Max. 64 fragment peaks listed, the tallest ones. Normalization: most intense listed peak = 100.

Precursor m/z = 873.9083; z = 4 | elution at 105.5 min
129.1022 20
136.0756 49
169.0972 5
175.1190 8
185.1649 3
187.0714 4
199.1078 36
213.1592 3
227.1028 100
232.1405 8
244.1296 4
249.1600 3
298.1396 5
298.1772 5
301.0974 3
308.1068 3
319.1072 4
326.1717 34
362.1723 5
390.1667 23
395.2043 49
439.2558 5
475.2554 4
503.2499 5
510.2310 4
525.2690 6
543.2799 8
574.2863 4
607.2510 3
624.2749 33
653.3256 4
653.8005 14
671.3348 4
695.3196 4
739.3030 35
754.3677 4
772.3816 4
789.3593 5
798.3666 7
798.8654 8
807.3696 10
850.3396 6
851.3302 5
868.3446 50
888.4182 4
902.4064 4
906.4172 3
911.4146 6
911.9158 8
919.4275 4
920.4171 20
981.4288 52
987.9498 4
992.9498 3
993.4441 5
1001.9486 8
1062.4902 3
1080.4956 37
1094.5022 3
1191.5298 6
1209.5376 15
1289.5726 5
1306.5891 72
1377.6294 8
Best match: EGIKDGATM(+15.99)KTFC(+57.02)GTPEYLAPEVLEDNDYGR [almost certain]
Chemical formula: C150H230N38O54S2; Monoisotopic mass: 3491.5861 Da; Mass error: +5.1 ppm; Intensity explained: 92%; Bonds covered: 20 of 30; Protein match: RAC-alpha serine/threonine-protein kinase (AKT1, P31749); Protein positions: 298-328; Residues the ladder does not order: E1-G2, I3-D5, G6-A7, K10-T15, P16-E17
Peak assignments: immonium Y at 136.0756, int AP at 169.0972, y1 at 175.1190, int VL-CO at 185.1649, b2 at 187.0714, int TP at 199.1078, int VL at 213.1592, int PE at 227.1028, y2 at 232.1405, int KD at 244.1296, int APE at 298.1396, int C(+57.02)GT-H2O at 301.0974, int FC(+57.02) at 308.1068, int C(+57.02)GT at 319.1072, int PEV at 326.1717, int PEY at 390.1667, y3 at 395.2043, int PEVL at 439.2558, int PEYL at 503.2499, y4 at 510.2310, b5-H2O at 525.2690, b5 at 543.2799, int PEYLA at 574.2863, y5-NH3 at 607.2510, y5 at 624.2749, b7-H2O at 653.3256, y11++ at 653.8005, b7 at 671.3348, y6 at 739.3030, b8-H2O at 754.3677, b8 at 772.3816, b15-H2O++ at 798.3666, b15-H2O++ isotope at 798.8654, b15++ at 807.3696, y7-H2O at 850.3396, y7 at 868.3446, b17-H2O++ at 911.4146, b17-H2O++ isotope at 911.9158, b9 at 919.4275, b17++ at 920.4171, y8 at 981.4288, b18-H2O++ at 992.9498, b18-NH3++ at 993.4441, b18++ at 1001.9486, y9-H2O at 1062.4902, y9 at 1080.4956, y10-H2O at 1191.5298, y10 at 1209.5376, y11-NH3 at 1289.5726, y11 at 1306.5891, y12 at 1377.6294

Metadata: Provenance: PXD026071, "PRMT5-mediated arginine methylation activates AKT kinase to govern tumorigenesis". Organism: Homo sapiens. HA-AKT1 immunoprecipitated from transfected HEK293T cells, SDS-PAGE band excised, trypsin digested; EASY nLC 1200, C18 50 cm column, 180 min gradient; Orbitrap Fusion Lumos DDA with HCD; MaxQuant search. Proteins were subjected to digestion with trypsin. Run on Orbitrap Fusion Lumos, fragmented with HCD.